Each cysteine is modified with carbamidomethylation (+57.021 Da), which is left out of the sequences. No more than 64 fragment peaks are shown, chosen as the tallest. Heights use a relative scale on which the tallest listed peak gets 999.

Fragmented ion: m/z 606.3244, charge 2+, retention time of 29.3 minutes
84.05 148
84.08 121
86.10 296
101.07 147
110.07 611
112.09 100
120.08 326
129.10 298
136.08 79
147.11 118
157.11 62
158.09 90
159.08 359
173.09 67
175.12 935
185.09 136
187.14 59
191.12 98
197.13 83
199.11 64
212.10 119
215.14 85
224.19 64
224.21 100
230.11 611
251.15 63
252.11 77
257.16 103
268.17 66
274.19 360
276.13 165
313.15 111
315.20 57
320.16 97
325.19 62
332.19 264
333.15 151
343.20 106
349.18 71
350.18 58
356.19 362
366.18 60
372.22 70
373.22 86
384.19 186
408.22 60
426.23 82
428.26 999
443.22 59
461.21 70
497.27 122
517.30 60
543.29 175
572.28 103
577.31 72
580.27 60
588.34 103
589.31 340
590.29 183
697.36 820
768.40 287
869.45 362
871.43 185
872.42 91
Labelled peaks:
  175.12 y1
  274.19 y2
  428.26 y4
  543.29 y5
  697.36 y7
  349.18 y7 2+
  768.40 y8
  869.45 y9
  159.08 b2
  230.11 b3
  343.20 b4
  157.11 y1-H2O
  158.09 y1-NH3
  257.16 y2-NH3
  212.10 b3-H2O
  325.19 b4-H2O
  426.23 b5-H2O
  497.27 b6-H2O
  315.20 a4
  173.09 int. TA
  187.14 int. LT-CO
  197.13 int. PV
  215.14 int. LT
  86.10 L/I immonium
  112.09 R-NH3 immonium
ID: TGALTAPGN[Deamidated]GPVR (prob. 98%)
Modifications: deamidation on N9
Formula: C51H86N16O18
Monoisotopic mass: 1210.6306 Da
Precursor mass error: +3.0 ppm
Observed mass: 1210.634 Da
Stretches of unproven order: T1-G2, P7-G8, G10-P11

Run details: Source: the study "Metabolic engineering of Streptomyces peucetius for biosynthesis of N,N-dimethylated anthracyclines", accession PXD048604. Sample from Streptomyces peucetius subsp. caesius. Enzyme used for proteolysis: trypsin. Spectra were acquired by HCD fragmentation; the instrument was Q Exactive HF.